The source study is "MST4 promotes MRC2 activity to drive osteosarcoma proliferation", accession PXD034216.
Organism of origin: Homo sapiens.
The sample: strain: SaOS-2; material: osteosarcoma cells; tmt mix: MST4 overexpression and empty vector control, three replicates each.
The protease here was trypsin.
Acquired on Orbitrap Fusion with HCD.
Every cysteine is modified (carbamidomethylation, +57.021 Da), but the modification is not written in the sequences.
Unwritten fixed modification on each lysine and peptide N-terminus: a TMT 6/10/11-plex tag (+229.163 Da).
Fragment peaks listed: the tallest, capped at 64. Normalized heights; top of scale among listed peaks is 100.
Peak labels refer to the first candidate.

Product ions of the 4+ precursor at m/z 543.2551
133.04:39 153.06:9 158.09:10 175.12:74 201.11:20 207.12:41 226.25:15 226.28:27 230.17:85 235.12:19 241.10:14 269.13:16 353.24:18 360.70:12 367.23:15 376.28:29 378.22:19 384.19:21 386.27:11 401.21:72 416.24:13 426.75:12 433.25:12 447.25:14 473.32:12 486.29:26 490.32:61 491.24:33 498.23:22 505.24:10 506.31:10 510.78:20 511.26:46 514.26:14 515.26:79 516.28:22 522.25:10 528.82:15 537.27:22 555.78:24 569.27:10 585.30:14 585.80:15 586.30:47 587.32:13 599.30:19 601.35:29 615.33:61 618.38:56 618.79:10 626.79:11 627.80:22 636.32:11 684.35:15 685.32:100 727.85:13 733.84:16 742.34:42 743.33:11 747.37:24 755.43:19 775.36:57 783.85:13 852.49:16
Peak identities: 175.12 y1, 401.21 y3, 201.11 y3²⁺, 515.26 y4, 586.30 y5, 386.27 b1, 367.23 b4²⁺, 447.25 b5²⁺, 555.78 b7²⁺, 599.30 b8²⁺, 627.80 b9²⁺, 685.32 b10²⁺, 742.34 b11²⁺, 158.09 y1-NH3, 384.19 y3-NH3, 498.23 y4-NH3, 569.27 y5-NH3, 506.31 b2-NH3, 618.79 b9-H2O²⁺, 733.84 b11-NH3²⁺, 783.85 b12-H2O²⁺, 133.04 C(cam) immonium, 230.17 intact tag
Leading candidate: RHPLCCGSGDNTANPER (prob. 99%)
Molecular formula: C83[13C]4H141N30[15N]O30S2
Theoretical neutral mass: 2169.0007 Da
Error: -4.3 ppm
Protein: R3H domain-containing protein 1 (R3HDM1, Q15032)
Protein positions: 1027-1043
Protein's organism: Homo sapiens
Neutral mass: 2168.991 Da
Residues whose order the peaks leave open: H2-L4, C6-G7, P15-E16